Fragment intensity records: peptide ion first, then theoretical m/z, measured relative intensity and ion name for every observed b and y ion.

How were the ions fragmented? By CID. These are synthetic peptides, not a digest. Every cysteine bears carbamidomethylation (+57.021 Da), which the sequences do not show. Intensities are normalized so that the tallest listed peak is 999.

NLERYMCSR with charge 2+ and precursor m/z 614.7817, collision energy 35
175.12 61 y1
228.13 138 b2
257.14 31 b4 2+
262.15 105 y2
277.11 26 y4 2+
357.18 143 b3
404.19 31 b6 2+
422.18 192 y3
436.70 999 y6 2+
484.21 87 b7 2+
501.22 162 y7 2+
513.28 320 b4
553.22 571 y4
557.76 257 y8 2+
676.34 102 b5
716.29 639 y5
807.38 333 b6
872.39 42 y6
967.41 242 b7
1001.43 28 y7
1054.44 245 b8
1114.51 2 y8

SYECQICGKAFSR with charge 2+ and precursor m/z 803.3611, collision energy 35
251.10 39 b2
262.15 51 y2
333.19 174 y6 2+
380.15 63 b3
409.22 193 y3
413.21 47 y7 2+
469.75 65 y8 2+
480.26 459 y4
540.18 59 b4
599.26 19 b10 2+
608.35 106 y5
613.79 594 y10 2+
665.37 446 y6
668.23 119 b5
672.79 58 b11 2+
678.31 364 y11 2+
716.31 47 b12 2+
781.32 342 b6
825.40 999 y7
938.49 466 y8
941.35 55 b7
998.37 27 b8
1066.55 246 y9
1126.47 49 b9
1197.50 110 b10
1226.58 204 y10
1344.57 69 b11
1355.62 47 y11
1431.60 34 b12

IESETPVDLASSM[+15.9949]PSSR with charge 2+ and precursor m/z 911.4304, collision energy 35
262.15 2 y2
330.17 21 b3
349.18 17 y3
446.24 403 y4
459.21 26 b4
476.23 3 y9 2+
560.26 88 b5
583.28 11 y11 2+
593.27 136 y5
631.81 78 y12 2+
657.31 18 b6
680.30 150 y6
682.33 106 y13 2+
746.85 27 y14 2+
756.38 64 b7
767.34 564 y7
790.37 178 y15 2+
838.37 377 y8
854.89 46 y16 2+
871.40 97 b8
951.46 173 y9
984.49 123 b9
1055.53 186 b10
1066.48 240 y10
1142.56 87 b11
1165.55 31 y11
1229.59 44 b12
1262.60 999 y12
1363.65 155 y13
1376.62 177 b13
1473.68 2 b14
1492.69 16 y14
1560.71 13 b15
1579.73 26 y15
1647.74 24 b16

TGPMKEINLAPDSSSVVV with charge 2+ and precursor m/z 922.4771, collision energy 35
256.13 1 b3
316.22 3 y3
387.17 27 b4
403.26 2 y4
490.29 3 y5
492.76 3 b9 2+
515.26 24 b5
528.28 4 b10 2+
577.32 9 y6
634.32 3 b12 2+
644.31 61 b6
677.84 11 b13 2+
692.35 11 y7
721.35 37 b14 2+
729.40 11 y14 2+
757.39 164 b7
764.87 22 b15 2+
789.40 697 y8
814.40 216 b16 2+
843.44 70 y16 2+
860.44 439 y9
863.94 421 b17 2+
871.43 87 b8
973.52 36 y10
984.52 528 b9
1055.56 999 b10
1087.56 74 y11
1152.61 16 b11
1200.65 10 y12
1267.64 56 b12
1329.69 18 y13
1354.67 14 b13
1441.70 16 b14
1457.78 8 y14
1528.73 8 b15
1627.80 15 b16

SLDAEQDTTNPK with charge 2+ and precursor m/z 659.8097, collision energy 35
201.12 117 b2
244.17 489 y2
316.15 340 b3
338.17 2 y6 2+
358.21 327 y3
387.19 158 b4
402.20 10 y7 2+
459.26 192 y4
466.72 54 y8 2+
502.24 19 y9 2+
516.23 253 b5
559.75 302 y10 2+
560.30 549 y5
616.29 49 y11 2+
644.29 176 b6
675.33 576 y6
759.32 143 b7
803.39 999 y7
860.36 93 b8
932.43 648 y8
961.41 187 b9
1003.47 402 y9
1075.45 623 b10
1118.50 729 y10
1172.51 15 b11
1231.58 1 y11

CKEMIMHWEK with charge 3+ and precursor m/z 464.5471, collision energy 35
145.07 8 b2 2+
147.11 228 y1
275.11 259 b4 2+
276.16 114 y2
289.13 91 b2
300.15 557 y4 2+
331.65 43 b5 2+
365.67 461 y5 2+
397.17 85 b6 2+
418.18 185 b3
422.21 222 y6 2+
487.73 136 y7 2+
549.22 483 b4
552.25 721 y8 2+
558.74 187 b8 2+
599.29 903 y4
616.30 113 y9 2+
623.26 999 b9 2+
662.30 513 b5
730.33 610 y5
793.34 236 b6
843.42 118 y6
930.40 49 b7
974.46 10 y7

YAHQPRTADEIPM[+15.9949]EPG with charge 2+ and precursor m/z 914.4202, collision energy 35
302.13 5 y3
372.17 23 b3
449.17 4 y4
500.23 59 b4
520.75 3 b9 2+
546.22 401 y5
585.27 4 b10 2+
597.28 2 b5
616.28 8 y11 2+
641.81 16 b11 2+
659.31 38 y6
664.81 1 y12 2+
690.34 13 b12 2+
728.84 5 y13 2+
753.38 9 b6
763.86 56 b13 2+
788.35 22 y7
797.37 167 y14 2+
828.38 666 b14 2+
832.89 4 y15 2+
854.43 8 b7
876.90 27 b15 2+
903.38 3 y8
925.46 19 b8
974.41 2 y9
1040.49 103 b9
1075.46 2 y10
1169.53 92 b10
1231.56 4 y11
1282.62 999 b11
1328.62 162 y12
1379.67 8 b12
1456.67 25 y13
1526.71 16 b13
1593.73 1 y14
1655.75 19 b14

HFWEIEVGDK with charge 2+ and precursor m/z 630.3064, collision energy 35
262.14 10 y2
285.13 420 b2
319.16 56 y3
418.23 141 y4
471.21 57 b3
471.23 57 b7 2+
547.27 52 y5
561.78 27 y9 2+
600.26 71 b4
660.36 85 y6
713.34 35 b5
789.40 166 y7
842.38 132 b6
941.45 79 b7
975.48 999 y8
998.47 19 b8
1113.50 52 b9
1122.55 349 y9

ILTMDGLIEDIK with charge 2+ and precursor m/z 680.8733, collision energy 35
227.18 162 b2
260.20 122 y2
328.22 111 b3
375.22 140 y3
394.23 18 y7 2+
459.26 32 b4
504.27 312 y4
517.27 55 y9 2+
567.79 302 y10 2+
574.29 293 b5
617.35 265 y5
624.33 127 y11 2+
631.31 62 b6
730.43 54 y6
744.40 77 b7
787.46 332 y7
857.48 98 b8
902.48 394 y8
986.52 66 b9
1033.52 263 y9
1101.55 145 b10
1134.57 999 y10
1214.63 122 b11
1247.66 38 y11

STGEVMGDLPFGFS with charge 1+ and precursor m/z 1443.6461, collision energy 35
457.21 8 y4
474.22 15 b5
554.26 330 y5
605.26 19 b6
662.28 23 b7
667.34 258 y6
777.31 62 b8
782.37 17 y7
839.39 92 y8
890.39 624 b9
970.43 283 y9
987.45 25 b10
1069.50 78 y10
1134.51 266 b11
1191.54 201 b12
1198.54 13 y11
1255.57 98 y12
1338.60 999 b13
1356.61 15 y13